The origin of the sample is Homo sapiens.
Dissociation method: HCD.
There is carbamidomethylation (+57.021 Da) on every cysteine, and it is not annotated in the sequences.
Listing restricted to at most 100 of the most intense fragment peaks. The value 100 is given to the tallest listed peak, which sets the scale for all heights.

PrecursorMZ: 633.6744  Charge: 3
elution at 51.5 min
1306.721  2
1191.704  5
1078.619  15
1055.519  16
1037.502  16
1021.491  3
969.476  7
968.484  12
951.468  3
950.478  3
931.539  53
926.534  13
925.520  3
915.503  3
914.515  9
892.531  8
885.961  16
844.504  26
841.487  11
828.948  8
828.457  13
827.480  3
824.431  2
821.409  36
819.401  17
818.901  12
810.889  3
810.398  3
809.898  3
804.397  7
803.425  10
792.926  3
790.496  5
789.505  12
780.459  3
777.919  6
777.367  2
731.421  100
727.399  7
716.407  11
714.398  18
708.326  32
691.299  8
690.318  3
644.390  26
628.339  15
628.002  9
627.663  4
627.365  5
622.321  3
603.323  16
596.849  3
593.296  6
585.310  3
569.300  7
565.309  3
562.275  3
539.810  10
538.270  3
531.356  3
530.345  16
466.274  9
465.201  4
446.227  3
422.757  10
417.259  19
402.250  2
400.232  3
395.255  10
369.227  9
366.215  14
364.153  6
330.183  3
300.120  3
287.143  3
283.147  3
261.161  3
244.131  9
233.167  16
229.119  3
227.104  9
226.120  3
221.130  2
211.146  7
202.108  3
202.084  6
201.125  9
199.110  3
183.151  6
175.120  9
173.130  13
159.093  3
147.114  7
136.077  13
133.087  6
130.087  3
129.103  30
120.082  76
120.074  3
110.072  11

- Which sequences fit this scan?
  KDTTFDLFSISNINRK
Chance of being right: 0.99
Close rivals: -

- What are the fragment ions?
  120.082 (imm. F) | 129.103 (y1-H2O) | 130.087 (y1-NH3) | 147.114 (y1) | 173.130 (int. SI-CO) | 201.125 (int. SI) | 202.084 (int. SN) | 226.120 (b2-H2O) | 227.104 (b2-NH3) | 229.119 (int. DL) | 233.167 (int. LF-CO) | 244.131 (b2) | 261.161 (int. LF) | 364.153 (int. TFD) | 366.215 (y6(2+)) | 400.232 (y3-NH3) | 417.259 (y3) | 422.757 (y7(2+)) | 446.227 (b4) | 465.201 (int. DTTF) | 466.274 (y8(2+)) | 530.345 (y4) | 539.810 (y9(2+)) | 593.296 (b5) | 627.365 (y5-NH3) | 628.002 (parent-NH3(3+)) | 628.339 (parent-NH3(3+) 13C) | 644.390 (y5) | 690.318 (b6-H2O) | 691.299 (b6-NH3) | 708.326 (b6) | 714.398 (y6-NH3) | 727.399 (y12(2+)) | 731.421 (y6) | 777.919 (y13(2+)) | 821.409 (b7) | 827.480 (y7-NH3) | 828.457 (y14(2+)) | 844.504 (y7) | 885.961 (y15(2+)) | 914.515 (y8-NH3) | 931.539 (y8) | 950.478 (b8-H2O) | 968.484 (b8) | 1037.502 (b9-H2O) | 1055.519 (b9) | 1078.619 (y9) | 1191.704 (y10) | 1306.721 (y11)